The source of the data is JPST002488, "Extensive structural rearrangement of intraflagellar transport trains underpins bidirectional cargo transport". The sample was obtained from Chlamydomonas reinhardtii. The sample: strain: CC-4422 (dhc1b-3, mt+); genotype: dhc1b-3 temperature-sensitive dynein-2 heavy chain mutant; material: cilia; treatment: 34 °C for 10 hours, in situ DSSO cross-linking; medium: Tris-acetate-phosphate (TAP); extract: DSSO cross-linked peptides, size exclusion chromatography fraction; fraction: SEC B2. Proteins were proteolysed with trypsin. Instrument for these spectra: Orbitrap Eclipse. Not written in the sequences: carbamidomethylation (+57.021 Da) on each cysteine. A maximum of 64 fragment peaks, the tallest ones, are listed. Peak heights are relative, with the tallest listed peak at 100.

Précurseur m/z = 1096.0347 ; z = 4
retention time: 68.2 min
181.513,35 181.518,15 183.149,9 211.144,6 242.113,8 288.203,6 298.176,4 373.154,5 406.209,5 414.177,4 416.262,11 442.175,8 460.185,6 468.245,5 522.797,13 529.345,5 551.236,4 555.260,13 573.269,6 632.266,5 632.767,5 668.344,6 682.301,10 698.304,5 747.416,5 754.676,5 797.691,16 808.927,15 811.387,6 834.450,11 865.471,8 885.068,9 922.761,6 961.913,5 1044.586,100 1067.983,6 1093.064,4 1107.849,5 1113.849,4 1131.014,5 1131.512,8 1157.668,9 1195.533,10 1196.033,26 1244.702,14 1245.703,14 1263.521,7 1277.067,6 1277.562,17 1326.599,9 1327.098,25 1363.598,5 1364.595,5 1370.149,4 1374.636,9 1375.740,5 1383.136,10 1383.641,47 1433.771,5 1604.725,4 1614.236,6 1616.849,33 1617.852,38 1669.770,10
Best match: EFHHFLCYEVMADKDPLGAEYVLPSGMSLPISSMIGAIR (very strong)
Formula: C197H302N48O57S4 | Precursor error: +0.1 ppm | Explained intensity: 68% | Bonds covered: 20 of 38 | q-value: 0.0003 | Observed mass: 4380.110 Da
Assigned peaks:
y2	288.203
y4	416.262
y5	529.345
y7	747.416
y8	834.450
y10	1044.586
y10++	522.797
y11	1157.668
y12	1244.702
y13	1375.740
y16	1616.849
y16++	808.927
y17++	865.471
b3	414.177
b4	551.236
b5	698.304
b6	811.387
b9	1263.521
b9++	632.266
b15++	961.913
b19++	1131.014
b20++	1195.533
b21++	1277.067
b22++	1326.599
b23++	1383.136
b23-NH3++	1374.636
internal PL-CO	183.149
internal PL	211.144
internal PSG	242.113
internal LPS	298.176
internal PSGM	373.154
internal PSGMS	460.185
internal PLGAE	468.245
internal PSGMSL	573.269
b9++ isotope	632.767
b19++ isotope	1131.512
b20++ isotope	1196.033
y12 isotope	1245.703
b21++ isotope	1277.562
b22++ isotope	1327.098
y16 isotope	1617.852